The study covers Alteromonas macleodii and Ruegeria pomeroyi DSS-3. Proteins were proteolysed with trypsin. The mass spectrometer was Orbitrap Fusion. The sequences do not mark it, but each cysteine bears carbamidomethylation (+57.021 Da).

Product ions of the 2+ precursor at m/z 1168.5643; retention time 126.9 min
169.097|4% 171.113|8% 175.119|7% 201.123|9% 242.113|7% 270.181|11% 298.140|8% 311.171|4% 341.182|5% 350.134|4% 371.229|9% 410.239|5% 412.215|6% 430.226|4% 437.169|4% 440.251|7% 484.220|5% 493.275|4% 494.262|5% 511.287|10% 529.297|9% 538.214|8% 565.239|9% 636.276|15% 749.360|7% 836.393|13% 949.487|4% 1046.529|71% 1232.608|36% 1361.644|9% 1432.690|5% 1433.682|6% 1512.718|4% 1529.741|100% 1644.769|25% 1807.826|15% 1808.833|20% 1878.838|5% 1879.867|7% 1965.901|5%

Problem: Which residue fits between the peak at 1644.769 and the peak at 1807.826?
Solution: The step is 163.057; tyrosine (Y) has residue mass 163.063 and matches it.

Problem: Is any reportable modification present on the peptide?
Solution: No, nothing to report.

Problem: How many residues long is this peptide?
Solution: The peptide has 21 residues.

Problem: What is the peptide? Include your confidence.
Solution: GLVTSAYDPAEWPLSLATCER (99%)

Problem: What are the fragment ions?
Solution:
1529.741,y13
1046.529,y9
1232.608,y10
1644.769,y14
1808.833,y15 13C
636.276,y5
1807.826,y15
836.393,y7
270.181,b3
511.287,b6-H2O
371.229,b4
565.239,y4
529.297,b6
1361.644,y11
201.123,int VT
171.113,b2
298.140,int PAE
440.251,b5-H2O
749.360,y6
175.119,y1
1433.682,y12 13C
1432.690,y12
484.220,int PAEW
1965.901,y17
1512.718,y13-NH3
169.097,int PA
437.169,int SAYD
350.134,int AYD

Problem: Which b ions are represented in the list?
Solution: b2, b3, b4 and b6.

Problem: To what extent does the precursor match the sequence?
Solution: The calculated m/z is 1168.5650, so the error is -0.6 ppm.

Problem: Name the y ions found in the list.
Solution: y1, y4, y5, y6, y7, y9, y10, y11, y12, y13, y14, y15 and y17.

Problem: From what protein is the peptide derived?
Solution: Glycerophosphoryl diester phosphodiesterase, putative (SPO3731, Q5LM33, Ruegeria pomeroyi), residues 167 to 187.